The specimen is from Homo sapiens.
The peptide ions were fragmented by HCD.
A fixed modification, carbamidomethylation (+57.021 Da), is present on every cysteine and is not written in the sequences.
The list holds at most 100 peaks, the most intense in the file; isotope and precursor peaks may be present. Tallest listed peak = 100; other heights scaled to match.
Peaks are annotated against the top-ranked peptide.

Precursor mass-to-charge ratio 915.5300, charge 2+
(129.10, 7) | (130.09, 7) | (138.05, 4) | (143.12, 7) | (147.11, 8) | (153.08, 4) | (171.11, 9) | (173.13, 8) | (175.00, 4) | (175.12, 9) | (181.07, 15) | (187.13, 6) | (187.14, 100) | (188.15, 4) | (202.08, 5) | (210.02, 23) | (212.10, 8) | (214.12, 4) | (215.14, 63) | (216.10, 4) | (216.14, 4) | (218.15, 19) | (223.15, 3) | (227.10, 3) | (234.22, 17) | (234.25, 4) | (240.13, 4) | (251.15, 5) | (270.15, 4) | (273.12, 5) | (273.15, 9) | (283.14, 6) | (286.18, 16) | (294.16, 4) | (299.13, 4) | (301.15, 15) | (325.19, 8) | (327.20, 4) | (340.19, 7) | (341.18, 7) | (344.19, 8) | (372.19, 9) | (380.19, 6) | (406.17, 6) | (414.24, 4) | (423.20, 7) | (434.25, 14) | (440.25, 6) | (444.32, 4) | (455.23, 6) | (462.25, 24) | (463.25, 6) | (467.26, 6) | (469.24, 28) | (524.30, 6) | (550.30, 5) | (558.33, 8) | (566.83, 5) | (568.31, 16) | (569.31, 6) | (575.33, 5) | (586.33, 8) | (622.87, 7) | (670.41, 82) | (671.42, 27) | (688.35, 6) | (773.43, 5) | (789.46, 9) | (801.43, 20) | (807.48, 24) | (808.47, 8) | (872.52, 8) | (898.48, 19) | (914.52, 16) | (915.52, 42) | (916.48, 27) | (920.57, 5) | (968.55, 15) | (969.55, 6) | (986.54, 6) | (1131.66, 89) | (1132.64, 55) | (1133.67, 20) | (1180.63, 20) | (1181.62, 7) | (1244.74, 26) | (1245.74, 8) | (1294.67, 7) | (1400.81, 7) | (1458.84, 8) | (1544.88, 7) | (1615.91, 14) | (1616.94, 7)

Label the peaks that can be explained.
y1 +K (147.11), y2 +A (218.15), y4 +LL (444.32), y6 +PE (670.41), y7 +H (807.48), y8 +I (920.57), y10 +PN (1131.66), y11 +L (1244.74), y11^2+ (622.87), y13 +GV (1400.81), y15 +SG (1544.88), y16 +A (1615.91), b2 +TI (215.14), b3 +A (286.18), b7 (586.33), y1-H2O (129.10), y1-NH3 (130.09), y7-H2O (789.46), b6-H2O (469.24), b7-H2O (568.31), a2 (187.14), a7 (558.33), precursor^2+ (915.52), SGG internal (202.08), PN internal (212.10), GGV internal (214.12), ASG internal (216.10), IH-CO internal (223.15), PE internal (227.10), IH internal (251.15), ASGG internal (273.12), SGGV internal (301.15), LPN internal (325.19), GGVL internal (327.20), PEL internal (340.19), PNIH internal (462.25), PELLA internal (524.30), a2 isotope (188.15), b2 isotope (216.14), PNIH internal isotope (463.25), b7-H2O isotope (569.31), y6 isotope (671.42), y7 isotope (808.47), y11 isotope (1245.74)

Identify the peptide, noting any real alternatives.
TIASGGVLPNIHPELLAK
Assignment confidence: confident, 99%

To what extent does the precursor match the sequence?
Referenced to the computed m/z of 915.5278, the error is +2.4 ppm.

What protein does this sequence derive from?
Core histone macro-H2A.1 (MACROH2A1, O75367), residues 99 to 116.

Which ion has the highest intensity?
That's a2 at m/z 187.14, in other words the first 2 residues (TI), charge 1+, minus CO.

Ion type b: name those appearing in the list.
b2, b3 and b7.